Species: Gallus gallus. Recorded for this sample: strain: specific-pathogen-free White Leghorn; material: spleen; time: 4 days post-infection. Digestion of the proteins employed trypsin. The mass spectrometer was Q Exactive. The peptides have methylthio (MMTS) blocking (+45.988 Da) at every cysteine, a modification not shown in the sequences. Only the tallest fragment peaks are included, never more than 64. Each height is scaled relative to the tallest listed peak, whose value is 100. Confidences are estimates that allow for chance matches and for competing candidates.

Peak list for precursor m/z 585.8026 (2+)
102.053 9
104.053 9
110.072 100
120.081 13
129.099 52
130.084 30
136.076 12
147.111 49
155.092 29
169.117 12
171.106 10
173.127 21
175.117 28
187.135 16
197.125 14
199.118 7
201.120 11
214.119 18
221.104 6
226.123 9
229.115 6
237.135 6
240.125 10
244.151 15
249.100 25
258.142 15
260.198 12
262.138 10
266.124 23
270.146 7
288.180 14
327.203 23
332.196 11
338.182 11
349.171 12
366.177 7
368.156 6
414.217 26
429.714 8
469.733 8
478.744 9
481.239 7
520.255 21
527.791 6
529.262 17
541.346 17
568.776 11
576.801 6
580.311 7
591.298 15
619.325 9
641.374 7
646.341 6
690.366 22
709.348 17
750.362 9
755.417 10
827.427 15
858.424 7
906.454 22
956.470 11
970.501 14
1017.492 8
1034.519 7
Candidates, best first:
* LTEHVELSDK: confident, 99%
Modified residues: none
Monoisotopic mass: 1169.5928 Da
Precursor error: -1.9 ppm
Matched intensity: 42%
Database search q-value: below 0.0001
From protein: pancreatic elastase II (CELA2A, A0A3Q2U6P1)
Position in protein: 181-190
Observed mass: 1169.591 Da
Interpreted peaks:
102.053 9 ?
104.053 9 ?
110.072 100 imm. H
120.081 13 ?
129.099 52 ?
130.084 30 y1-NH3
136.076 12 ?
147.111 49 y1
155.092 29 ?
169.117 12 ?
171.106 10 ?
173.127 21 ?
175.117 28 ?
187.135 16 ?
197.125 14 b2-H2O
199.118 7 ?
201.120 11 ?
214.119 18 ?
221.104 6 ?
226.123 9 ?
229.115 6 ?
237.135 6 int HV
240.125 10 ?
244.151 15 ?
249.100 25 ?
258.142 15 ?
260.198 12 ?
262.138 10 y2
266.124 23 ?
270.146 7 ?
288.180 14 ?
327.203 23 ?
332.196 11 ?
338.182 11 ?
349.171 12 y3
366.177 7 int EHV
368.156 6 int TEH
414.217 26 y7++
429.714 8 ?
469.733 8 y8-H2O++
478.744 9 y8++
481.239 7 b4
520.255 21 y9-H2O++
527.791 6 ?
529.262 17 y9++
541.346 17 ?
568.776 11 ?
576.801 6 parent-H2O++
580.311 7 b5
591.298 15 y5
619.325 9 ?
641.374 7 ?
646.341 6 ?
690.366 22 y6
709.348 17 b6
750.362 9 ?
755.417 10 ?
827.427 15 y7
858.424 7 ?
906.454 22 ?
956.470 11 y8
970.501 14 ?
1017.492 8 ?
1034.519 7 ?